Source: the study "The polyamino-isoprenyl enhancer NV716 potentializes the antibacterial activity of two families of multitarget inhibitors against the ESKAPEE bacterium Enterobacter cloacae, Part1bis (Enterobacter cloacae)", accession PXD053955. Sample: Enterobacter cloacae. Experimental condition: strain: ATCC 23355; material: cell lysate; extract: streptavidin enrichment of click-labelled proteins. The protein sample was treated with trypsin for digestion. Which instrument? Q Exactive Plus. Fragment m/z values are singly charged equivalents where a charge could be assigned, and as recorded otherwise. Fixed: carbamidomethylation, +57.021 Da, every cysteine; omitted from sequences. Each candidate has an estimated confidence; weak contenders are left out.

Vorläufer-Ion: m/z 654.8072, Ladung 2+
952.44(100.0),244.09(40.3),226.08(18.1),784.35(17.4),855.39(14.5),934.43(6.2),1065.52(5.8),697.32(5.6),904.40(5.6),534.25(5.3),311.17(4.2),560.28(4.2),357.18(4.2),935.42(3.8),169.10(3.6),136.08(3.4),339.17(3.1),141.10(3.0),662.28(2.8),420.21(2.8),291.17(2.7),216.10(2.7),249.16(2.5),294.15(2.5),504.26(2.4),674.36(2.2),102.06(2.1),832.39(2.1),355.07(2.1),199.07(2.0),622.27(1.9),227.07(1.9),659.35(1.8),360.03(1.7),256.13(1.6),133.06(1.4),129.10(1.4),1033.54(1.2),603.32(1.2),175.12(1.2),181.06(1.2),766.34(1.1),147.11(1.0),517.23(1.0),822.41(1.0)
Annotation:
y9	952.44
b2	244.09
b2-H2O	226.08
y7	784.35
y8	855.39
y9-H2O	934.43
y10	1065.52
y6	697.32
y5	534.25
b3	357.18
y9-NH3	935.42
int(PA)	169.10
immonium Y	136.08
b3-H2O	339.17
int(PA-CO)	141.10
int(PASYNE)	662.28
y4	420.21
y3	291.17
a2	216.10
a1	102.06
b2-NH3	227.07
int(PAS)	256.13
y1-H2O	129.10
y7-H2O	766.34
y1	147.11
y5-NH3	517.23
Putative peptide: ENLPASYNEGSK
Confidence: 0.99
Chemical formula: C55H85N15O22
Precursor mass error: +0.4 ppm
Share of listed intensity explained: 86%
Bond coverage: 9 of 11
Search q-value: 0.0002